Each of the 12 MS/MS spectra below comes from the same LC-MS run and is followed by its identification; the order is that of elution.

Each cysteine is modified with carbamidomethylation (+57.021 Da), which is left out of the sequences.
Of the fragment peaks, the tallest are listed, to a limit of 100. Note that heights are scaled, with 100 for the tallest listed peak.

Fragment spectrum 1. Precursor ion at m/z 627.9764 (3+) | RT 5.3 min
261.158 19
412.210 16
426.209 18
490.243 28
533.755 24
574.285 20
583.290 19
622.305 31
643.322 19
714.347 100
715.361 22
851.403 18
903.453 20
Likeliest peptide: QRADTAAHQSVQQEANK (fairly high)
Matched peaks: y2 (261.158); y8 (903.453); b6 (643.322); b7 (714.347); b8 (851.403); b8(2+) (426.209); b9(2+) (490.243); b10(2+) (533.755); b11(2+) (583.290); b11-H2O(2+) (574.285); parent-NH3(3+) (622.305)

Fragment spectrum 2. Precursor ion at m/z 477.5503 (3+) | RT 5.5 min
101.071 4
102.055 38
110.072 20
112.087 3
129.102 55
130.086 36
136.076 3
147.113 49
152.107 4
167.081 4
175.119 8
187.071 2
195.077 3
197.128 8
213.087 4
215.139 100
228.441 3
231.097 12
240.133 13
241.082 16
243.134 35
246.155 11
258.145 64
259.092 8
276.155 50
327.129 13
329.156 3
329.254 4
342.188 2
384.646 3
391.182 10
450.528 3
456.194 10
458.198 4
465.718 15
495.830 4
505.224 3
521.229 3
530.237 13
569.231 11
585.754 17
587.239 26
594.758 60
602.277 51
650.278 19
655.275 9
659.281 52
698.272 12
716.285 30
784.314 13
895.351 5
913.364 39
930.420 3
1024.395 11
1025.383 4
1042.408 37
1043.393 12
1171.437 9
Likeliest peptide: LEEEGRDPNDEK (high)
Matched peaks: y1 (147.113); y2 (276.155); y3 (391.182); y4 (505.224); y5 (602.277); y8 (930.420); y8(2+) (465.718); y9(2+) (530.237); y10(2+) (594.758); y11(2+) (659.281); b2 (243.134); y1-H2O (129.102); y1-NH3 (130.086); y2-H2O (258.145); y9-H2O(2+) (521.229); y10-H2O(2+) (585.754); y11-H2O(2+) (650.278); a2 (215.139); internal-EG (187.071); internal-DP (213.087); internal-EE-CO (231.097); internal-EE-H2O (241.082); internal-EE (259.092); internal-DPN (327.129); internal-GRD (329.156); internal-EGRD (458.198); immonium E (102.055); immonium R-NH3 (112.087)

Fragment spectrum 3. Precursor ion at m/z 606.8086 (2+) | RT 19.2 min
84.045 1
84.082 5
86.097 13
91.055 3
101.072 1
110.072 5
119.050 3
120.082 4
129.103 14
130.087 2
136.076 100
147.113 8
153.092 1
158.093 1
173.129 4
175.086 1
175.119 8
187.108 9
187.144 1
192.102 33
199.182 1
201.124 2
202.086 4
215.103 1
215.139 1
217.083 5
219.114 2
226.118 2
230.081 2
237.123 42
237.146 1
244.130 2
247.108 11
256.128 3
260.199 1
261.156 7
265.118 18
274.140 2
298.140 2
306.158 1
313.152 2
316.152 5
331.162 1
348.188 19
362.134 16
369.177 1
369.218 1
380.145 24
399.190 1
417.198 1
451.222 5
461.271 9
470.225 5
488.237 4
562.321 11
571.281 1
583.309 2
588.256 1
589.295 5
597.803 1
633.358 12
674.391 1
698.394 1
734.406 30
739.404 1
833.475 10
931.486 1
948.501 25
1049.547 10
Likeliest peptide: YTDVTATISNK (high)
Matched peaks: y1 (147.113); y2 (261.156); y3 (348.188); y4 (461.271); y5 (562.321); y6 (633.358); y7 (734.406); y8 (833.475); y9 (948.501); y10 (1049.547); b2 (265.118); b3 (380.145); y1-H2O (129.103); y1-NH3 (130.087); y2-NH3 (244.130); y3-NH3 (331.162); b2-H2O (247.108); b3-H2O (362.134); a2 (237.123); parent-H2O(2+) (597.803); internal-VT-CO (173.129); internal-DV-CO (187.108); internal-TI-CO (187.144); internal-VT (201.124); internal-DV (215.103); internal-TI (215.139); internal-TD (217.083); internal-TAT-H2O (256.128); internal-TAT (274.140); internal-TDV-H2O (298.140); internal-TDV (316.152); internal-TDVT (417.198); immonium K-NH3 (84.082); immonium L/I (86.097); immonium Y (136.076)

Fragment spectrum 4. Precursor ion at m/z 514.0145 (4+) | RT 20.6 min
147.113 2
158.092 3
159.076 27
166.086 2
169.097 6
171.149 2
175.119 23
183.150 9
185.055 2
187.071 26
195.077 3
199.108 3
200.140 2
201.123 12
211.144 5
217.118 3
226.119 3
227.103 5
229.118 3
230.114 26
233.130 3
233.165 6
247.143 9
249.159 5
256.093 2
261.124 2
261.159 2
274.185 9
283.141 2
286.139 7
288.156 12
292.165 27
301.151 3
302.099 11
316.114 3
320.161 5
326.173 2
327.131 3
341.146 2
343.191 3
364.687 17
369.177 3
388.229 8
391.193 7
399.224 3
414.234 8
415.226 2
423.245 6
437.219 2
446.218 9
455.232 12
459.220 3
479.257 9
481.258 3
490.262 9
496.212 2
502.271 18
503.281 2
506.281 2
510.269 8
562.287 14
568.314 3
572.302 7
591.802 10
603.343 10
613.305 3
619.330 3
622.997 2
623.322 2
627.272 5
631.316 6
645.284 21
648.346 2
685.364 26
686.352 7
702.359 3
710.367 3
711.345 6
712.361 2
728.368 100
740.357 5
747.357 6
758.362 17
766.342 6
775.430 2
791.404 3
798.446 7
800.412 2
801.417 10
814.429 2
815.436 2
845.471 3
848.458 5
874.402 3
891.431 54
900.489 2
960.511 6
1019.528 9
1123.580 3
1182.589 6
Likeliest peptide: ADSAKGDIIYKYPENNVR (high)
Matched peaks: y1 (175.119); y2 (274.185); y3 (388.229); y4 (502.271); y5 (631.316); y6 (728.368); y6(2+) (364.687); y7 (891.431); y7(2+) (446.218); y8 (1019.528); y8(2+) (510.269); y9 (1182.589); y9(2+) (591.802); y10(2+) (648.346); y16(3+) (622.997); b2 (187.071); b7 (645.284); b8 (758.362); y1-NH3 (158.092); y5-H2O (613.305); y6-H2O (710.367); y6-NH3 (711.345); y7-NH3 (874.402); y7-H2O(2+) (437.219); b3-H2O (256.093); b4-H2O (327.131); b7-H2O (627.272); b8-H2O (740.357); a2 (159.076); internal-PE-CO (199.108); internal-AK (200.140); internal-DI-CO (201.123); internal-PE (227.103); internal-DI (229.118); internal-YP-CO (233.130); internal-YP (261.124); internal-GDI (286.139); internal-YK (292.165); internal-KGD (301.151); internal-PEN (341.146); internal-GDII (399.224); internal-KGDI (414.234); internal-YKY (455.232); internal-IYKY (568.314)
Probably mixed in: ADDIYNNKIVSER [z=3] - b3 (302.099); y3 (391.193); y4 (490.262); y5 (603.343)

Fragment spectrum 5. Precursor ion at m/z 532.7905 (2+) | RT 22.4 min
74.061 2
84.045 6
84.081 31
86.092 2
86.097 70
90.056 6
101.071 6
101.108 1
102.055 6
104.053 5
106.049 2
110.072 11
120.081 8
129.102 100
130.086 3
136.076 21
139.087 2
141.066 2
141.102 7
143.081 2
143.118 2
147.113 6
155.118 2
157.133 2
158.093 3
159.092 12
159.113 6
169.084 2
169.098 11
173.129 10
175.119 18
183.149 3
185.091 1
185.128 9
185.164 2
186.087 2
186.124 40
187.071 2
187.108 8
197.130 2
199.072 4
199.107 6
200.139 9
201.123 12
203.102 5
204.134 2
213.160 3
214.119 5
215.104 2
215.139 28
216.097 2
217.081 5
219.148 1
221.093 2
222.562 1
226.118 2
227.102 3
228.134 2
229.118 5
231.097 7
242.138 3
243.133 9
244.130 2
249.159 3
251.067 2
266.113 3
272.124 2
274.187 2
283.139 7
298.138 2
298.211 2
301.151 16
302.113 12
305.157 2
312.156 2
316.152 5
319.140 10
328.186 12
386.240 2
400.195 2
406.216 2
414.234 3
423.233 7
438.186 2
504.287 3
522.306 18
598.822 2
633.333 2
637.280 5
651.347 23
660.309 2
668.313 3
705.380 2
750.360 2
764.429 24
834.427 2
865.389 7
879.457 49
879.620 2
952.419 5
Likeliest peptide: GKDLEVTFR (high)
Matched peaks: y1 (175.119); y3 (423.233); y4 (522.306); y5 (651.347); y6 (764.429); y7 (879.457); b2 (186.124); b3 (301.151); b4 (414.234); y1-NH3 (158.093); y2-NH3 (305.157); y5-H2O (633.333); b2-NH3 (169.098); b3-H2O (283.139); b4-NH3(2+) (199.107); a4 (386.240); immonium T (74.061); immonium E-H2O (84.045); immonium K-NH3 (84.081); immonium L/I (86.097); immonium K (101.108); immonium E (102.055); immonium F (120.081)
Probably mixed in: LSDLAQCMK [z=2] - y1 (147.113); b2 (201.123); b3 (316.152); y3 (438.186); y5 (637.280); y6 (750.360); y7 (865.389); y8 (952.419)

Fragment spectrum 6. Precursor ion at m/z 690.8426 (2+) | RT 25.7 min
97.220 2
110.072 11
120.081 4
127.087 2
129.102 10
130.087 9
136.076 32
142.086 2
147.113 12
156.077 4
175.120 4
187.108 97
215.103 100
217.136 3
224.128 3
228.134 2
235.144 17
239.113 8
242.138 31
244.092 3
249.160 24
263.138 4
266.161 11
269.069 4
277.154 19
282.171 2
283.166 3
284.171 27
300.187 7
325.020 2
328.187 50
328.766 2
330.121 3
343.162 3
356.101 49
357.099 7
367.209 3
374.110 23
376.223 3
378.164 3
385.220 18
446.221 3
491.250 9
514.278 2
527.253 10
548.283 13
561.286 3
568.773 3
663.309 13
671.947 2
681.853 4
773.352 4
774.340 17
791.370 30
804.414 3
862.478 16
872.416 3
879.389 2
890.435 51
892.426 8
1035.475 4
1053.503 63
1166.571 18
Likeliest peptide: DVIYVQDYTHK (high)
Matched peaks: y1 (147.113); y2 (284.171); y3 (385.220); y4 (548.283); y5 (663.309); y6 (791.370); y7 (890.435); y8 (1053.503); y8(2+) (527.253); b2 (215.103); b3 (328.187); b4 (491.250); y1-H2O (129.102); y1-NH3 (130.087); y2-H2O (266.161); y3-H2O (367.209); y6-H2O (773.352); y6-NH3 (774.340); a2 (187.108); internal-VQ (228.134); internal-YV-CO (235.144); internal-TH (239.113); internal-QD (244.092); internal-IY-CO (249.160); internal-YV (263.138); internal-IY (277.154); internal-VQD (343.162); internal-VIY (376.223); immonium H (110.072); immonium Y (136.076)

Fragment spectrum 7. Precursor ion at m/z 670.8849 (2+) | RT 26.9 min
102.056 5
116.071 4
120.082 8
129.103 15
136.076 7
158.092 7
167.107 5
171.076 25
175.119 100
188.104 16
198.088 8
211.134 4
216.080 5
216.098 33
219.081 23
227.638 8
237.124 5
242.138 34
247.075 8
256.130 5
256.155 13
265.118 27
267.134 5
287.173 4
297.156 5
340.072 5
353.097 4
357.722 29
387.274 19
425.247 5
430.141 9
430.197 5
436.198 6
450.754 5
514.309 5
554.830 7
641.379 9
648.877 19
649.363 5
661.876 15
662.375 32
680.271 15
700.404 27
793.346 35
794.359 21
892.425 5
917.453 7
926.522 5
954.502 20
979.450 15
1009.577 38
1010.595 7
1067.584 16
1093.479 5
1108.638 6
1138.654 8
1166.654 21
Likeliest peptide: NTVGLRPSELVR (fairly high)
Matched peaks: y1 (175.119); y3 (387.274); y6 (700.404); b2 (216.098); b6 (641.379); b9 (954.502); b10 (1067.584); b11 (1166.654); y1-NH3 (158.092); y9-NH3 (1009.577); y10-NH3 (1108.638); y10-NH3(2+) (554.830); b2-H2O (198.088); b3-H2O (297.156); a2 (188.104); a3 (287.173); a11 (1138.654); parent-H2O(2+) (661.876); parent-NH3(2+) (662.375); immonium E (102.056)

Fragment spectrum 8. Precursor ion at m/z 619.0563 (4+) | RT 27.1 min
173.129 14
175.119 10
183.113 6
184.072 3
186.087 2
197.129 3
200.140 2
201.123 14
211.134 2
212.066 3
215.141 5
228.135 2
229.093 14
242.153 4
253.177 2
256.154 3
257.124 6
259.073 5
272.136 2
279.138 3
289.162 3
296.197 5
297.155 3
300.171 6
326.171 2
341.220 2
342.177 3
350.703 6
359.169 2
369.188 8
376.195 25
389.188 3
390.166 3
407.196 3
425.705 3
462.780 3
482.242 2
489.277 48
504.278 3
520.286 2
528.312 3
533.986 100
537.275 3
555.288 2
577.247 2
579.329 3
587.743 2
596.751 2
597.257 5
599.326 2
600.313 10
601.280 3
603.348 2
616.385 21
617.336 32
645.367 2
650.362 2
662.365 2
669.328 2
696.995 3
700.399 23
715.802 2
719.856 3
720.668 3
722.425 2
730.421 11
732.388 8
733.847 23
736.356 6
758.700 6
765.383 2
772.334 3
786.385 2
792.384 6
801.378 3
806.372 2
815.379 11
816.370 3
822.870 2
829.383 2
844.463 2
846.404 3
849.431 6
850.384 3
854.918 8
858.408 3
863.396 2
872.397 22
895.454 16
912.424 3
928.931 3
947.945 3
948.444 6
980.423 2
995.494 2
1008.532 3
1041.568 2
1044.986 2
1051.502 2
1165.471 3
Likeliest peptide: VTLAGHADERGTEEYNLQLSNR (high)
Matched peaks: y1 (175.119); y2 (289.162); y3 (376.195); y4 (489.277); y5 (617.336); y6 (730.421); y7 (844.463); y14(2+) (854.918); y15(2+) (912.424); y16(2+) (947.945); y18(2+) (1044.986); y18(3+) (696.995); y19(3+) (720.668); b2 (201.123); b6 (579.329); b7 (650.362); b8 (765.383); b13(2+) (669.328); b14(2+) (733.847); b15(2+) (815.379); b16(2+) (872.397); y2-NH3 (272.136); y3-NH3 (359.169); y5-H2O (599.326); y5-NH3 (600.313); y5-H2O(2+) (300.171); y14-NH3(2+) (846.404); b2-H2O (183.113); b3-H2O (296.197); b15-H2O(2+) (806.372); b16-H2O(2+) (863.396); a2 (173.129); internal-TL-H2O (197.129); internal-NL-CO (200.140); internal-TL (215.141); internal-NL (228.135); y16(2+) 13C (948.444)

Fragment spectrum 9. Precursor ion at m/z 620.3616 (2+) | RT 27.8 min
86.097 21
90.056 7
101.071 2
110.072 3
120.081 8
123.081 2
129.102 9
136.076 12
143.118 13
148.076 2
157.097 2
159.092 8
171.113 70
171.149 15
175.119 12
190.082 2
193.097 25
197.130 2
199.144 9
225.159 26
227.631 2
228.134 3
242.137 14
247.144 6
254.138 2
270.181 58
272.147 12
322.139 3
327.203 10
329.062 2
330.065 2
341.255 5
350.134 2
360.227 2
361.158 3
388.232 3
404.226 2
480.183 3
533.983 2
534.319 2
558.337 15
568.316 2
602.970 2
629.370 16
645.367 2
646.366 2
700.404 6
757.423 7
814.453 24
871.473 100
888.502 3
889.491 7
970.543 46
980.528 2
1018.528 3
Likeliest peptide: VAVVGGGAAGLAAAR (high)
Matched peaks: y1 (175.119); y4 (388.232); y6 (558.337); y7 (629.370); y8 (700.404); y9 (757.423); y10 (814.453); y11 (871.473); y12 (970.543); b2 (171.113); b3 (270.181); a2 (143.118); internal-VG-CO (129.102); internal-VG (157.097); internal-VV-CO (171.149); internal-VV (199.144); internal-AVVG (327.203); immonium L/I (86.097)

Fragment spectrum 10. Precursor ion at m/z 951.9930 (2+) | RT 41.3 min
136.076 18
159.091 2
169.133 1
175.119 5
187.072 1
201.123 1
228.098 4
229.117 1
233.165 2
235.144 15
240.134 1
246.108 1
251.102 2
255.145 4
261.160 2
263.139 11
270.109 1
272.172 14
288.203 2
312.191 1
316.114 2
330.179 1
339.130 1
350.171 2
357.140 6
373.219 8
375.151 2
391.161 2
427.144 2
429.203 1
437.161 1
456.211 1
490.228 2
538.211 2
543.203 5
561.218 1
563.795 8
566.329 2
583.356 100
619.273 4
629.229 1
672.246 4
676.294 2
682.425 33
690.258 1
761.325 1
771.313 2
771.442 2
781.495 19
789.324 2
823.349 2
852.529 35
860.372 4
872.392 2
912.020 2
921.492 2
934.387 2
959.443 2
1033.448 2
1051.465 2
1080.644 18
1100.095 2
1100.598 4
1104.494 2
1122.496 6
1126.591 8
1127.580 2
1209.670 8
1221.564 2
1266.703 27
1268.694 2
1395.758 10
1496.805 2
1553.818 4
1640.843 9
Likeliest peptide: VYSGTEGEEVAVVPLTPR (high)
Matched peaks: y1 (175.119); y2 (272.172); y3 (373.219); y5 (583.356); y6 (682.425); y7 (781.495); y8 (852.529); y10 (1080.644); y11 (1209.670); y12 (1266.703); y13 (1395.758); y14 (1496.805); y15 (1553.818); y16 (1640.843); b2 (263.139); b3 (350.171); b8 (823.349); b10 (1051.465); b11 (1122.496); b12 (1221.564); y2-NH3 (255.145); y5-NH3 (566.329); b5-H2O (490.228); b6-H2O (619.273); b7-H2O (676.294); b9-H2O (934.387); b10-H2O (1033.448); b11-H2O (1104.494); a2 (235.144); internal-EG (187.072); internal-EV-CO (201.123); internal-SGT-H2O (228.098); internal-EV (229.117); internal-SGT (246.108); internal-YS (251.102); internal-PLT (312.191); internal-EGE (316.114); internal-SGTE (375.151); immonium Y (136.076)

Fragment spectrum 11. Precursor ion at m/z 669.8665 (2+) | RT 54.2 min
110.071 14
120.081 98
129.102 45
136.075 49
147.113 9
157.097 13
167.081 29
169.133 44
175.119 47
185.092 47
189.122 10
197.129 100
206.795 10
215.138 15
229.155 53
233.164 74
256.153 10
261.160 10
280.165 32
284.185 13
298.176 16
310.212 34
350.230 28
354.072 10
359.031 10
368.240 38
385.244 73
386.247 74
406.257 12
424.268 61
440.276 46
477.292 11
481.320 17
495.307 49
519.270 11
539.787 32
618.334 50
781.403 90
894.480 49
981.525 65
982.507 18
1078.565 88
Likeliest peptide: IFPSIYVNMVR (high)
Matched peaks: y1 (175.119); y4 (519.270); y5 (618.334); y6 (781.403); y7 (894.480); y8 (981.525); y9 (1078.565); y9(2+) (539.787); b2 (261.160); a2 (233.164); internal-PS-CO (157.097); internal-PS-H2O (167.081); internal-PS (185.092); internal-PSI-H2O (280.165); internal-PSI (298.176); immonium F (120.081); immonium Y (136.075)

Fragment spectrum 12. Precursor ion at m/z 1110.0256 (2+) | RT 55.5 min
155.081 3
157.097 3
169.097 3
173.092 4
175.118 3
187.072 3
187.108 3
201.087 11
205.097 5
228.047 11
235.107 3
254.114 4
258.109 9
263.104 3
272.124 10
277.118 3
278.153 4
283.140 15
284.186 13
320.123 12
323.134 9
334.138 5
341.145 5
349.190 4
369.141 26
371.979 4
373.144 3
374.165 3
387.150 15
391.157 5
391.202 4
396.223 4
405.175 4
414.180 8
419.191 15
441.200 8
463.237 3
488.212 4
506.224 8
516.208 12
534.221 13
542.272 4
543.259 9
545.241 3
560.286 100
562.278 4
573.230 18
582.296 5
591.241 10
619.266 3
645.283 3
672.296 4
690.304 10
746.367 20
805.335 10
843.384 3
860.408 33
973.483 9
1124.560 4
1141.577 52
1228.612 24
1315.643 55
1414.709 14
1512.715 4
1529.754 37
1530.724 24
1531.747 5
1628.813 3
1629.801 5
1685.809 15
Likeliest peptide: EAADFGVDVSSPAINWPNAMK (high)
Matched peaks: y2 (278.153); y3 (349.190); y4 (463.237); y5 (560.286); y6 (746.367); y7 (860.408); y8 (973.483); y10 (1141.577); y11 (1228.612); y12 (1315.643); y13 (1414.709); y14 (1529.754); y15 (1628.813); b2 (201.087); b3 (272.124); b4 (387.150); b5 (534.221); b6 (591.241); b7 (690.304); b8 (805.335); y5-NH3 (543.259); y7-NH3 (843.384); y10-NH3 (1124.560); y14-NH3 (1512.715); b3-H2O (254.114); b4-H2O (369.141); b5-H2O (516.208); b6-H2O (573.230); b7-H2O (672.296); a2 (173.092); a5 (506.224); internal-GV (157.097); internal-PA (169.097); internal-AD (187.072); internal-VS (187.108); internal-FG (205.097); internal-DF-CO (235.107); internal-AAD (258.109); internal-DF (263.104); internal-PNA (283.140); internal-DFG (320.123); internal-ADF (334.138); internal-ADFG (391.157); internal-PAIN (396.223); internal-AADF (405.175); internal-PNAM (414.180); internal-DFGV (419.191)

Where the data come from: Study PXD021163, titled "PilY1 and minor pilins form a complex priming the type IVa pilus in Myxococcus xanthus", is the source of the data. organism=Myxococcus xanthus DK 1622. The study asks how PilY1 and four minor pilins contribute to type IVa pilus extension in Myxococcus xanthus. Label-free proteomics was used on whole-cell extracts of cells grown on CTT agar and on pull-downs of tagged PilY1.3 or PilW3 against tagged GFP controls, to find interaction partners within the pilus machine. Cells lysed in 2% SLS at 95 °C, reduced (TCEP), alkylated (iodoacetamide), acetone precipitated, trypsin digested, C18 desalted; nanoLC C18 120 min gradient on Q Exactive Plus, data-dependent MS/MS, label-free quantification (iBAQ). Conditions of this sample: strain: DK1622 derivative. The proteins were cleaved with trypsin.